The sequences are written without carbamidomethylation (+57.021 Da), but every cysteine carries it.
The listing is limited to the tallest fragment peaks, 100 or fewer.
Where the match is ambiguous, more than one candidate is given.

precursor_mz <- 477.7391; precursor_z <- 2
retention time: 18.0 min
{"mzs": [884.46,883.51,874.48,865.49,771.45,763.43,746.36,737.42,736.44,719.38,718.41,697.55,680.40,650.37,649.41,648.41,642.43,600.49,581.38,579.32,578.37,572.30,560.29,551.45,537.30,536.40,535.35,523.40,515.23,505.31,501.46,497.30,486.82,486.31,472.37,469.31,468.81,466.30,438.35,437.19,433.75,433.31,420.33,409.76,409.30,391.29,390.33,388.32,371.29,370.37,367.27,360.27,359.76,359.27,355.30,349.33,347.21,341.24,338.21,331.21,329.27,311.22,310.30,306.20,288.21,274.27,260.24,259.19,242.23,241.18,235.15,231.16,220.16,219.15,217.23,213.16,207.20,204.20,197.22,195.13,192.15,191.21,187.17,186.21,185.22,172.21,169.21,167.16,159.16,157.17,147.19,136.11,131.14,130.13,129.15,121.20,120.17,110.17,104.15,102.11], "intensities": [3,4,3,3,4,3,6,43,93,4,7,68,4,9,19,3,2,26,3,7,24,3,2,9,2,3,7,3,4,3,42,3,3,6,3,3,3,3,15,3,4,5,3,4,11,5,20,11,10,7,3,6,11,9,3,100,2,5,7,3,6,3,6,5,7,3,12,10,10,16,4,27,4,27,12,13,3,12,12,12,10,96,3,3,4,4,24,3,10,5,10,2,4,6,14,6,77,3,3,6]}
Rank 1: AFSATSWGK (very strong, 99%)
Chemical formula: C44H63N11O13
Precursor mass error: +3.1 ppm
Intensity explained: 44%
Bond coverage: 7 of 8
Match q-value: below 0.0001
Organism: Nitrosopumilus maritimus
Measured neutral mass: 953.464 Da
What each peak is: imm F (120.17); y1-18 (129.15); y1 (147.19); imm W (159.16); a2 (191.21); y2 (204.20); b2 (219.15); b3-18 (288.21); b3 (306.20); b4-18 (359.27); y7-18^2+ (359.76); y3 (390.33); y3 isotope (391.29); y5 (578.37); y5 isotope (579.32); y6 (649.41); y6 isotope (650.37); y7-18 (718.41); y7 (736.44); y7 isotope (737.42); y8-18 (865.49); y8 (883.51); y8 isotope (884.46)

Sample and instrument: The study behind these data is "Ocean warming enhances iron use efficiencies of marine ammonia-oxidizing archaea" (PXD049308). The sample was prepared from Nitrosopumilus maritimus SCM1. Recorded for this sample: strain: SCM1; material: whole cells; medium: trace metal clean medium with 1 mM ammonia. Protease for the digest: trypsin. The peptides were measured on Orbitrap Fusion. Fragment masses are of low resolution, good to about 0.5 m/z.